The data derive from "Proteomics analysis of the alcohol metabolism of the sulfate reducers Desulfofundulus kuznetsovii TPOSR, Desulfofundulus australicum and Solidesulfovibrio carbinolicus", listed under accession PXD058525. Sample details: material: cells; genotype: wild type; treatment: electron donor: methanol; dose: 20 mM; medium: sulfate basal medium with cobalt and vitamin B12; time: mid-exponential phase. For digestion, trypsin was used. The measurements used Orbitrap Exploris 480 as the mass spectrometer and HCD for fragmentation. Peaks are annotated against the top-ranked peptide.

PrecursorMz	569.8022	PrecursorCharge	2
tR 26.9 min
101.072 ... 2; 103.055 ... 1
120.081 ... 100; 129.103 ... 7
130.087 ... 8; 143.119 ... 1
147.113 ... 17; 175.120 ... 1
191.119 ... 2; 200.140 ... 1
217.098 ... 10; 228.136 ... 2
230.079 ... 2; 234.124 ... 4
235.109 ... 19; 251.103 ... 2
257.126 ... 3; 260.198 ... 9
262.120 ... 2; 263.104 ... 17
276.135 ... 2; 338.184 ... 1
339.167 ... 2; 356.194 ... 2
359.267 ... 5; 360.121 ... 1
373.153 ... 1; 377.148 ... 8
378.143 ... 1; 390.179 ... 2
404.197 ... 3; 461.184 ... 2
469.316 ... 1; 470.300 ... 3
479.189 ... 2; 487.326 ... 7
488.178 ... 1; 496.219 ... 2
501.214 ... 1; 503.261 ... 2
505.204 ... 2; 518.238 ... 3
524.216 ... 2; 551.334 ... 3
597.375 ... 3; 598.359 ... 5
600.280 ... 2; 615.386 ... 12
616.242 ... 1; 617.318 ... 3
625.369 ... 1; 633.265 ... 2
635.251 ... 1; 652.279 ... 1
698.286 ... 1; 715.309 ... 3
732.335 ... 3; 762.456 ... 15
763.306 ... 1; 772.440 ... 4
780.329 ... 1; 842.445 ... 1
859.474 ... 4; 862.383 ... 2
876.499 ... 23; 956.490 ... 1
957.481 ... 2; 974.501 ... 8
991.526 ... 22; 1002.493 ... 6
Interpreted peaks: [(147.113, "y1"), (260.198, "y2"), (359.267, "y3"), (487.326, "y4"), (615.386, "y5"), (762.456, "y6"), (876.499, "y7"), (991.526, "y8"), (263.104, "b2"), (377.148, "b3"), (524.216, "b4"), (652.279, "b5"), (780.329, "b6"), (129.103, "y1-H2O"), (130.087, "y1-NH3"), (469.316, "y4-H2O"), (470.300, "y4-NH3"), (598.359, "y5-NH3"), (859.474, "y7-NH3"), (974.501, "y8-NH3"), (360.121, "b3-NH3"), (635.251, "b5-NH3"), (763.306, "b6-NH3"), (862.383, "b7-NH3"), (235.109, "a2"), (496.219, "a4"), (200.140, "internal QV-CO"), (228.136, "internal QV"), (230.079, "internal DN"), (234.124, "internal NF-CO"), (257.126, "internal QQ"), (262.120, "internal NF"), (276.135, "internal FQ"), (356.194, "internal QQV"), (390.179, "internal NFQ"), (404.197, "internal FQQ"), (503.261, "internal FQQV"), (505.204, "internal DNFQ"), (518.238, "internal NFQQ"), (101.072, "Imm-Q"), (120.081, "Imm-F")]
Top hit: FDNFQQVIK [firm, 99%]
PTMs: none
Formula: C53H79N13O15
Theoretical neutral mass: 1137.5819 Da
Explained intensity: 83%
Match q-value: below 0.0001
Protein: Molybdopterin oxidoreductase (C3Y92_08225, A0A4P6HJE4)
Protein positions: 504-512
Precursor neutral mass: 1137.590 Da
Order taken from the database: none